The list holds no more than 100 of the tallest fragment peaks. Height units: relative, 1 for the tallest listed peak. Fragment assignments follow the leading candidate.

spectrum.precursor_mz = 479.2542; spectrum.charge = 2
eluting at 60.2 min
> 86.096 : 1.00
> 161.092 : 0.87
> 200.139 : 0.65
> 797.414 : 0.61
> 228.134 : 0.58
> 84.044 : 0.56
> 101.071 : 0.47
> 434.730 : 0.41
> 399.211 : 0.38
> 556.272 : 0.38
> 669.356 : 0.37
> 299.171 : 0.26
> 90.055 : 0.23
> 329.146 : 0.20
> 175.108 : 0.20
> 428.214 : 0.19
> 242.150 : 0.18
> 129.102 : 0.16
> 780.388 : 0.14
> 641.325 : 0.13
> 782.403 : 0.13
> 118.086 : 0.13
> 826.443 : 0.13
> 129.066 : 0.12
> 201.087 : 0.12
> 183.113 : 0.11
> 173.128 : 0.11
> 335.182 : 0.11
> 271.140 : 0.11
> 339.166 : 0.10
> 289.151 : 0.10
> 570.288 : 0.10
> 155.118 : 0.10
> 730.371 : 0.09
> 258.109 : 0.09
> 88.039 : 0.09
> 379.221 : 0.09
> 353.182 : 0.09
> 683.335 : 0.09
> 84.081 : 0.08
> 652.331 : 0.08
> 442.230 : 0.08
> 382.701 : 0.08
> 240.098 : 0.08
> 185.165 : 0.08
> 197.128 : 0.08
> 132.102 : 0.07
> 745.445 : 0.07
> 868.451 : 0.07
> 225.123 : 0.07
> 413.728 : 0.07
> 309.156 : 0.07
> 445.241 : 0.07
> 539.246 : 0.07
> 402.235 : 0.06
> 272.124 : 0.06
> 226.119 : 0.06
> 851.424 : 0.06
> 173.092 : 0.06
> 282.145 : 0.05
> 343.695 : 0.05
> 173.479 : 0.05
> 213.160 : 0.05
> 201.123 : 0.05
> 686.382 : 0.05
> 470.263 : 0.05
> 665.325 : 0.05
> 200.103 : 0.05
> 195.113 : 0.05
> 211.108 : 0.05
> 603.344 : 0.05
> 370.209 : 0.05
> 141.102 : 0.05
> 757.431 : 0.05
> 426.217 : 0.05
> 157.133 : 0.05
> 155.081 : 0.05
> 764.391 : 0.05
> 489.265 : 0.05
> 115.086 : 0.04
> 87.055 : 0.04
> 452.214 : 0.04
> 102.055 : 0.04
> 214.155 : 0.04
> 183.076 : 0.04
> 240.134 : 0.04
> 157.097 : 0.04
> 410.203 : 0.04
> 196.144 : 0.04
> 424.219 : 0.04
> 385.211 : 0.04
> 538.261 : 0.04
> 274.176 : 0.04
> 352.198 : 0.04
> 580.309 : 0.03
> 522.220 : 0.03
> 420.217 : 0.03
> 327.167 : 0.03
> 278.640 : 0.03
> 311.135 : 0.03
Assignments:
- 84.044: immonium E-18
- 86.096: immonium L/I
- 87.055: a1
- 90.055: y1
- 101.071: immonium Q
- 102.055: immonium E
- 161.092: y2
- 173.092: internal AE-28
- 183.076: internal AE-18
- 200.103: internal QA
- 200.139: a2
- 201.087: internal AE
- 211.108: b2-17
- 214.155: internal QL-28
- 228.134: b2
- 240.098: internal EQ-18
- 242.150: internal QL
- 258.109: internal EQ
- 271.140: y3-18
- 272.124: y3-17
- 282.145: b3-17
- 289.151: y3
- 299.171: b3
- 311.135: internal AEQ-18
- 329.146: internal AEQ
- 370.209: internal QLQ
- 385.211: y4-17
- 402.235: y4
- 410.203: b4-18
- 428.214: b4
- 442.230: internal LAEQ
- 538.261: b5-18
- 539.246: b5-17
- 556.272: b5
- 641.325: y6-18
- 652.331: b6-17
- 669.356: b6
- 730.371: y7
- 780.388: b7-17
- 797.414: b7
- 851.424: b8-17
- 868.451: b8
Match: NLAEQLQAA (confidence 0.99)
Mods: none; Elemental formula: C40H68N12O15; Error: +1.2 ppm; Intensity explained: 64%; Bond coverage: 7 of 8; Species: Homo sapiens; Neutral mass: 956.494 Da; Residues whose order the peaks leave open: N1-L2

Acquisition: Species of origin: Homo sapiens. HLA-I complexes from SK-N-MC/HLA-A*02:01 cells were immunoprecipitated (bb7.2 then w6/32) and acid-eluted. Peptides were fractionated on monolithic C18 RP-HPLC into pools, then analysed label-free on an Orbitrap Fusion. The sample: run type: fraction series; strain: SK-N-MC expressing HLA-A*02:01; material: cells; health: Ewing sarcoma; treatment: interferon gamma; dose: 100 IU/mL; time: 24 h; extract: HLA class I peptides (bb7.2 immunoprecipitation); fraction: 6. The samples were not digested with a protease. MS instrument: Orbitrap Fusion | fragmentation: HCD.